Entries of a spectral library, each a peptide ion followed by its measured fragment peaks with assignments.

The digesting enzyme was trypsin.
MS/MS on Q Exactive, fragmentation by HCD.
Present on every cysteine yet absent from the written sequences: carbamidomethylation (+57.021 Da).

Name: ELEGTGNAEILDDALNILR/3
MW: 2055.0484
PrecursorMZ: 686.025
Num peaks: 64
147.113 16
157.133 9
158.092 9 y1-NH3
159.076 7 int. GT
169.133 10
175.119 47 y1
183.113 8
183.149 17
186.087 9 int. NA
187.071 10 int. EG
197.128 27
199.180 13
201.123 18 int. LD-CO
204.134 9
211.144 12
215.139 46 a2
217.082 7
225.123 15 b2-H2O
227.102 13
228.134 12 int. LN
229.118 21 int. LD
243.134 20 b2
245.076 9
270.108 10
271.176 8 y2-NH3
275.171 16
288.203 24 y2
300.155 8 int. LEG
344.143 11 int. LDD
354.166 10 b3-H2O
357.067 8
359.028 17
361.025 13
401.287 15 y3
494.228 8
498.340 8
513.190 8
515.330 45 y4
532.269 16
627.337 16
628.414 42 y5
647.301 11
663.312 10
683.293 8 b7-H2O
699.451 47 y6
720.252 12
724.352 11
735.358 11
749.366 8
754.335 25 b8-H2O
760.383 14
772.348 17 b8
799.395 9
813.396 54
814.477 42 y7
837.437 11
855.939 29
869.938 10
884.374 12
901.386 18 b9
929.505 100 y8
1042.589 53 y9
1063.530 17
1155.674 13 y10
Conf.: 0.99